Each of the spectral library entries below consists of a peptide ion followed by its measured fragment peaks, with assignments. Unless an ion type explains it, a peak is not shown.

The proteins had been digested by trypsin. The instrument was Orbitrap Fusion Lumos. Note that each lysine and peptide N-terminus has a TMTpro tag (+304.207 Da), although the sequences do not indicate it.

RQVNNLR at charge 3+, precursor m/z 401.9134
[112.087,13] Imm-R-NH3;[158.092,10] y1-NH3;[175.119,59] y1
[229.093,6] int NN;[231.162,18] b1^2+;[271.176,12] y2-NH3
[286.678,12] b2-NH3^2+;[288.203,15] y2;[295.191,9] b2^2+
[305.215,9] cleaved tag;[385.219,15] y3-NH3;[458.769,80] b5^2+
[461.317,12] b1;[499.263,20] y4-NH3;[516.290,100] y4
[572.347,32] b2-NH3;[615.358,44] y5;[726.393,22] y6-NH3
[743.414,59] y6;[916.526,6] b5
Confidence in the match: firm, 98%

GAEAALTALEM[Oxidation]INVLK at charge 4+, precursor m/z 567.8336
[261.126,6] int M[Oxidation]I;[277.084,6] int EM[Oxidation];[305.213,8] cleaved tag
[327.203,5] int INV;[390.168,14] int LEM[Oxidation];[433.274,13] b2
[451.320,100] y1;[459.766,7] y14^4+;[562.314,45] b3
[564.403,70] y2;[633.352,68] b4;[663.472,14] y3
[676.391,7] a5;[704.389,76] b5;[777.511,21] y4
[817.473,18] b6
Confidence in the match: firm, 99%

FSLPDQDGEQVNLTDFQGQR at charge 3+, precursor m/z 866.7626
[341.146,13] int PDQ;[360.199,16] y3;[452.284,16] b1
[456.171,8] int PDQD;[488.255,8] y4;[539.315,35] b2
[624.400,16] a3;[634.387,15] b3-H2O;[635.324,35] y5
[642.235,7] int PDQDGE;[652.398,100] b3;[750.353,12] y6
[851.401,25] y7;[864.477,25] b5;[964.489,15] y8
[992.536,14] b6;[1078.531,42] y9;[1107.565,11] b7
[1177.595,23] y10;[1293.629,8] b9
Confidence in the match: firm, 99%